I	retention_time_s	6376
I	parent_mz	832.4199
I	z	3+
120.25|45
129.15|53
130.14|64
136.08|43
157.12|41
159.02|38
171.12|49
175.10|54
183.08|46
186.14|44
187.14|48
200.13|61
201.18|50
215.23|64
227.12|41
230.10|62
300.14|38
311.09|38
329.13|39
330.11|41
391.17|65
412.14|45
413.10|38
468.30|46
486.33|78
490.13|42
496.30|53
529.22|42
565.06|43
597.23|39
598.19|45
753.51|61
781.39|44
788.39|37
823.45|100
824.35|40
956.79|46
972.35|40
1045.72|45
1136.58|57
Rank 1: TQSLVLEVFQDVGGAQPETWYK
Confidence: highly likely, 90%
Next best: none
Chemical formula: C114H171N27O36; Monoisotopic mass: 2494.2380 Da; Error: -0.1 ppm; Intensity explained: 29%; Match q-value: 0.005; Source protein: Immunogenic protein MPB64/MPT64 (MSMEG_1051, A0QRB0); Position in protein: 114-135; Neutral mass: 2494.238 Da; Order not fixed by the main ion series: T1-Q2, S3-V5, L6-V12, G13-Q16, P17-E18, W20-K22
Fragment ions: 120.25 is imm F | 129.15 is y1-H2O | 136.08 is imm Y | 159.02 is imm W | 230.10 is b2 | 496.30 is y3 | 529.22 is b5 | 597.23 is y4 | 823.45 is y6 | 824.35 is y6 iso1 | 1136.58 is y10

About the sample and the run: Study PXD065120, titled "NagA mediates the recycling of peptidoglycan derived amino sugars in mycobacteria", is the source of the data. Organism of origin: Mycolicibacterium smegmatis. Sample conditions: material: whole cells; medium: Middlebrook 7H9; time: mid-exponential phase (OD600 0.8); genotype: nagA deletion mutant. Protease for the digest: trypsin. The peptides were measured on Orbitrap Fusion. MS2 resolution: low (0.5 m/z tolerance).